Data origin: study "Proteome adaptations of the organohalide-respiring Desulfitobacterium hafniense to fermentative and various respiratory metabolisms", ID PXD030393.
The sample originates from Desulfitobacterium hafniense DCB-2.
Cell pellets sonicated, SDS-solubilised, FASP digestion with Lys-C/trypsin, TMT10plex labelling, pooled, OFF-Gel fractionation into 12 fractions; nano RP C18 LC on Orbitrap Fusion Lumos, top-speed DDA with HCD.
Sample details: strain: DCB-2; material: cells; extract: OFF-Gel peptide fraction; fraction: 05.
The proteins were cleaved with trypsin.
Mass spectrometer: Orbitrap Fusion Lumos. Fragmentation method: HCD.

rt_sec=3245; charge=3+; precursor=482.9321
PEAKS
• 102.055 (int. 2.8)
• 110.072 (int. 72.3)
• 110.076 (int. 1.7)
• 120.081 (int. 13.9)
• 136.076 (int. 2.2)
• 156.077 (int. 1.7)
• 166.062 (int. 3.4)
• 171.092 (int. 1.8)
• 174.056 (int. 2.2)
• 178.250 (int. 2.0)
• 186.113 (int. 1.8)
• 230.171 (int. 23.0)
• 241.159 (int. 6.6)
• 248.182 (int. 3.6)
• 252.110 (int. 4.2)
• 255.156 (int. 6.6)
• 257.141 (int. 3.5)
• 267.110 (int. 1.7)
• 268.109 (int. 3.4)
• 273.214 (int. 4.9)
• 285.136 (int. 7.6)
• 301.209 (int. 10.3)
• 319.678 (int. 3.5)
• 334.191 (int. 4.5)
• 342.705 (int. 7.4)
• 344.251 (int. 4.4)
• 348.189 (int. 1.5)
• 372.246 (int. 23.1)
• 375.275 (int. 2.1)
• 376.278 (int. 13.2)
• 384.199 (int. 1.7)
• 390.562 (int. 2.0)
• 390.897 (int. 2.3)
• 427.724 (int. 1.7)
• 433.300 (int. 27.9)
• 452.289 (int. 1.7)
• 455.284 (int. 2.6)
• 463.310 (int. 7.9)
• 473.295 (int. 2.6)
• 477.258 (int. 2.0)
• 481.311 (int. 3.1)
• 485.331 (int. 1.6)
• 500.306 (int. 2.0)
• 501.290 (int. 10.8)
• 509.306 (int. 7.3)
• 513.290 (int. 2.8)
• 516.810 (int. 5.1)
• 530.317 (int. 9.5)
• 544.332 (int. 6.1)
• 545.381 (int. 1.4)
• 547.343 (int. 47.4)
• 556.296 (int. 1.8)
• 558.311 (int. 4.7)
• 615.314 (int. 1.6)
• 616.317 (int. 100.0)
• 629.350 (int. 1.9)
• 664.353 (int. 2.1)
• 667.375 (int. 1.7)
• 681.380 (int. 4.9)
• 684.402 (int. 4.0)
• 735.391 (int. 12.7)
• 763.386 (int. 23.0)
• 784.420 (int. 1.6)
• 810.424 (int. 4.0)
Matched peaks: E immonium = 102.06 | H immonium = 110.07 | F immonium = 120.08 | whole tag = 230.17 | internal HN = 252.11 | internal FH-CO = 257.14 | a1 = 273.21 | internal FH = 285.14 | b1 = 301.21 | y4-NH3 2+ = 334.19 | y4 2+ = 342.71 | a2 = 344.25 | b2 = 372.25 | y1 = 376.28 | y2 = 433.30 | a3 = 473.30 | precursor-NH3 3+ = 477.26 | b3 = 501.29 | y3-NH3 = 530.32 | y3 = 547.34 | b4 = 616.32 | y4-NH3 = 667.38 | y4 = 684.40 | a5 = 735.39 | b5 = 763.39
Top candidate: (+229.16)-AAEDFHNGK(+229.16) - 99%
PTMs: a TMT 6/10/11-plex tag on the N-terminus and a TMT 6/10/11-plex tag on K9
Precursor mass error: +5.2 ppm
Organism: Desulfitobacterium hafniense
Neutral mass: 1445.774 Da
Order not fixed by the main ion series: none